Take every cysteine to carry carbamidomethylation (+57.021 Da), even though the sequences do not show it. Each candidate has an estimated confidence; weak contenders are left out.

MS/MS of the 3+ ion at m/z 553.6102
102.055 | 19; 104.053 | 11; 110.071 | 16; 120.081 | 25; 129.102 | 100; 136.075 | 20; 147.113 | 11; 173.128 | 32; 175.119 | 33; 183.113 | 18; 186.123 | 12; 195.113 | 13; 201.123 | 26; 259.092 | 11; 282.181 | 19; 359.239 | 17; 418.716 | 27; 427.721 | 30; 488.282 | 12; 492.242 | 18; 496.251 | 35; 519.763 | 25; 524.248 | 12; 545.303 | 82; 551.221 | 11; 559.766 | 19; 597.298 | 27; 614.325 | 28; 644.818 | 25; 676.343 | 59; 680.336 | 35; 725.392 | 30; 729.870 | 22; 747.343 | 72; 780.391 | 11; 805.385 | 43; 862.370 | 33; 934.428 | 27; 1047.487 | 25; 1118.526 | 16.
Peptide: (-17.03)-QLRDTKEEMGELAR
Assignment confidence: near certain, 99%
Mods: cyclisation to pyroglutamate on the N-terminus | Monoisotopic mass: 1657.8094 Da | Precursor error: -0.4 ppm | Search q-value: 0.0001 | Protein: Unconventional myosin-XVIIIa (MYO18A, Q92614) | Order not shown by the fragments: Q1-D4, L12-A13
Peak assignments:
- 102.06: imm(E)
- 104.05: imm(M)
- 175.12: y(1)
- 259.09: int EE
- 359.24: y(3)
- 418.72: b(7)-H2O^2
- 427.72: b(7)^2
- 488.28: y(4)
- 492.24: b(8)^2
- 496.25: b(4)
- 545.30: y(5)
- 597.30: b(5)
- 676.34: y(6)
- 725.39: b(6)
- 805.39: y(7)
- 934.43: y(8)

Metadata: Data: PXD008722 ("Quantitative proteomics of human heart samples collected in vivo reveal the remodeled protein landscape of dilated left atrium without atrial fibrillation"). The sample analysed here came from Homo sapiens. Sample conditions: material: right atrium biopsy; clinical group: mitral valve regurgitation; fraction: 4. For digestion, trypsin was used. The mass spectrometer used was Q Exactive, with HCD as the fragmentation method.